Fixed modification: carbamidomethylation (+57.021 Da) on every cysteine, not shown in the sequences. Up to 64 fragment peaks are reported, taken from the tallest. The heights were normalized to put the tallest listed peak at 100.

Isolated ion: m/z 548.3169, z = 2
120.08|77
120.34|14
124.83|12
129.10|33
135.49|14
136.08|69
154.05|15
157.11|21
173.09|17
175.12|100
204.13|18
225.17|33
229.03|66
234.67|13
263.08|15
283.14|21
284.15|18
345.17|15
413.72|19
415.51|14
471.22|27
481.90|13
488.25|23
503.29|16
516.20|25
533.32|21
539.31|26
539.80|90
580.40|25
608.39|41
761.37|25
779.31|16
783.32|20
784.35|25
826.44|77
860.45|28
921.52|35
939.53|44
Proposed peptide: RLPQLPSER
Match confidence: 0.99
Mods: none
Elemental formula: C47H82N16O14
Monoisotopic mass: 1094.6196 Da
Share of listed intensity explained: 45%
Source protein: Centrosomal protein of 170 kDa protein B (CEP170B, Q9Y4F5)
Residues: 700-708
Precursor neutral mass: 1094.619 Da
Peak assignments: y1-18 (157.11); y1 (175.12); y7^2 (413.72); y4-17 (471.22); y4 (488.25); precursor-18^2 (539.31); precursor-17^2 (539.80); a5 (580.40); b5 (608.39); y7 (826.44); b8 (921.52); y8 (939.53)

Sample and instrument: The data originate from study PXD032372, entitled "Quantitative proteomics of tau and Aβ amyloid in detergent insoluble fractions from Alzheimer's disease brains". The origin of the sample is Homo sapiens. Experimental condition: material: frontal cortex; clinical group: Alzheimer's disease. The proteins were cleaved with trypsin. Instrument: Orbitrap Eclipse; fragmentation: HCD.